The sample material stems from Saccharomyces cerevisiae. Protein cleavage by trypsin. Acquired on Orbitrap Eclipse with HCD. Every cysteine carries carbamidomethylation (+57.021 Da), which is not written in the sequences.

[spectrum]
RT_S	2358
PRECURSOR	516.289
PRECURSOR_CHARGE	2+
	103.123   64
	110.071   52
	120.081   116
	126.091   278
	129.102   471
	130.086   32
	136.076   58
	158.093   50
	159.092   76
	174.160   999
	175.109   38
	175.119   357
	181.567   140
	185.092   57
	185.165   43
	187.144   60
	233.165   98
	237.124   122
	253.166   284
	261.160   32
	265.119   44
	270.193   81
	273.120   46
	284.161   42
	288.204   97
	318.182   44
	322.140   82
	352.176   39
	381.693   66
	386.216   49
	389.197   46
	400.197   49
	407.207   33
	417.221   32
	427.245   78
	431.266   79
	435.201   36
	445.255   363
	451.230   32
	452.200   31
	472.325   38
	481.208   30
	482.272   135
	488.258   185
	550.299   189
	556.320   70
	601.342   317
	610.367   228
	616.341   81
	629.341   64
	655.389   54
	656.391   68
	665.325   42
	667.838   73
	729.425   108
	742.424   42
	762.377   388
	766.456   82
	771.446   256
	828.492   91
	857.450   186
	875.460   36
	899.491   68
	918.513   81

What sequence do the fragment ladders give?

The precursor, m/z 516.289 with charge state 2+, has neutral mass 1030.563 Da.

In the y series, reading runs from the C-terminus and begins at water plus a proton (19.018):
y1 175.119: +156.101 = R
y? 550.299: +375.180 = a stretch that the mass alone does not identify
y? 665.325: +115.026 = D
y? 762.377: +97.052 = P
Last y -> MH+ (whole peptide): 269.19 = a gap that could be L/I + R

Reading the b ions from the N-terminus, with a proton (1.007) as the start:
b2 270.193: +269.186 = a gap that could be L/I + R
b4 482.272: +212.079 = a gap that could be D + P
b5 629.341: +147.069 = F
b6 742.424: +113.083 = L/I
b7 857.450: +115.026 = D
MH+ - H2O - last b ion: 156.11 = R

These steps get as far as (269.186 Da)PDFLDR, leaving the gaps open. L = Leu or Ile.

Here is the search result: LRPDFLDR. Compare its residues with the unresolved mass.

269.186: LR, 269.185 by calculation
Whole peptide: calculated 1030.556 Da, measured 1030.563.

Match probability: 0.99
Identified fragments:
175.119,y1
550.299,y4
665.325,y5
762.377,y6
381.693,y6^2
270.193,b2
482.272,b4
629.341,b5
742.424,b6
857.450,b7
158.093,y1-NH3
273.120,y2-NH3
451.230,y7-NH3^2
253.166,b2-NH3
601.342,a5
120.081,imm F